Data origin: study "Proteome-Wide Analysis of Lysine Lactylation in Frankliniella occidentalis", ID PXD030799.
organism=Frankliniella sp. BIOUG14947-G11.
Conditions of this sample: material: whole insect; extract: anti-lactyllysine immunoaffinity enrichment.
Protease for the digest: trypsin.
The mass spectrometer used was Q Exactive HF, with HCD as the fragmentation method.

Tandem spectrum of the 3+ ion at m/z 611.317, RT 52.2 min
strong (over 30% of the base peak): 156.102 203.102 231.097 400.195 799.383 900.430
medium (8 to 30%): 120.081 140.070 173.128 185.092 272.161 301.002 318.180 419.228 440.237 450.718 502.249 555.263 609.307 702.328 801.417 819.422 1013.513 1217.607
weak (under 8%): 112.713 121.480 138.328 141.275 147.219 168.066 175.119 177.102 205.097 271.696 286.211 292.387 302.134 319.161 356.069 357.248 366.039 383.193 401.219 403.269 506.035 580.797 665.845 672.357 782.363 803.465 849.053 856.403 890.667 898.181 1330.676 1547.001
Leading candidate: TEAK[Lactyl]IGFITPFDHQR
Match probability: 0.90
Chemical formula: C83H126N22O25
Intensity explained: 73%
Backbone bonds with an ion: 12 of 14
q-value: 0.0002
Protein: Vitellogenin-1-like (LOC113214411, A0A9C6XBK8)
Position in protein: 242-256
Observed mass: 1830.929 Da
Order not fixed by the main ion series: T1-E2, H13-Q14
Marked peaks: 175.119 y(1), 440.237 y(3), 555.263 y(4), 702.328 y(5), 799.383 y(6), 400.195 y(6)^2, 900.430 y(7), 450.718 y(7)^2, 1013.513 y(8), 580.797 y(9)^2, 1217.607 y(10), 609.307 y(10)^2, 1330.676 y(11), 665.845 y(11)^2, 801.417 y(13)^2, 231.097 b(2), 302.134 b(3), 502.249 b(4), 672.357 b(6), 819.422 b(7), 782.363 y(6)-NH3, 203.102 a(2), 177.102 int. GF-CO, 205.097 int. GF, 272.161 int. AK[Lactyl], 318.180 int. IGF, 419.228 int. GFIT, 120.081 imm F